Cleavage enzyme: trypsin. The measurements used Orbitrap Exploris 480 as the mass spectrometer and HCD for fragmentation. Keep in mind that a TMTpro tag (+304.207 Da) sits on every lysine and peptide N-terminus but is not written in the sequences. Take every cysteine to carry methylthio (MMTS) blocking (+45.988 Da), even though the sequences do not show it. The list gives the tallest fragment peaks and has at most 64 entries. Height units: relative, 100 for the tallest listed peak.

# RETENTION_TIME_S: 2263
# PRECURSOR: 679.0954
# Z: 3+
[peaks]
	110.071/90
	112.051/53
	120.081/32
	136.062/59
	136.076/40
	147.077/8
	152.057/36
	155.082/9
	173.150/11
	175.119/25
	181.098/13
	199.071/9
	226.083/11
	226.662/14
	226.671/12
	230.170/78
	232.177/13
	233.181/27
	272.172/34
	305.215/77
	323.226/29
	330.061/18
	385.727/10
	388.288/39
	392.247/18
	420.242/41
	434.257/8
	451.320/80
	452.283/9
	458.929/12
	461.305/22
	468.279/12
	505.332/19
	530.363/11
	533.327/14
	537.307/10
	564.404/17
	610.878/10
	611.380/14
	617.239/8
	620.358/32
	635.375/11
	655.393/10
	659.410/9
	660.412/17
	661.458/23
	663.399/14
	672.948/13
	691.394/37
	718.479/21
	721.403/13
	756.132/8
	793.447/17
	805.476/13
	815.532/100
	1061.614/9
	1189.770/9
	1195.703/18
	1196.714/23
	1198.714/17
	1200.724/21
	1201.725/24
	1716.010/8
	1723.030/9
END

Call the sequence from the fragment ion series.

From precursor m/z 679.0954 and charge 3+, the neutral mass comes to 2034.264 Da.

y series from the C-terminal end, starting value H2O + H+ (19.018):
y1 451.320: +432.302 = K(+304.21)
y2 564.404: +113.084 = L/I
y3 661.458: +97.054 = P
y4 718.479: +57.021 = G
y5 815.532: +97.053 = P
From the end of the y ladder to the whole peptide (MH+): 1219.74 = an unread stretch

b-ion ladder, read starting at the N-terminus, from a single proton (1.007):
b1 420.242: +419.235 = D with the terminal +304.21
b2 533.327: +113.085 = L/I
b3 620.358: +87.031 = S
b4 691.394: +71.036 = A

b 691.394 plus y 815.532 differs from the neutral mass plus two protons by 529.35 = a gap that may be K(+304.21) + P (this step gives no order)

These singly charged ions give only part of the sequence: DLSA<529.35>PGPLK. L is written for L/I.

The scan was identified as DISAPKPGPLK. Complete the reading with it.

PK[+304.2071] accounts for the 529.35 gap (calc. 529.355).
Peptide mass: 2034.266 Da (calculated).

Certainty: 99%
Peak annotations: y1 451.320, y2 564.404, y3 661.458, y4 718.479, y5 815.532, y7 2+ 672.948, b1 420.242, b2 533.327, b3 620.358, b4 691.394, b6 2+ 610.878, b7 2+ 659.410, a1 392.247, a2 505.332, a4 663.399, cleaved tag 305.215, b6 2+ isotope 611.380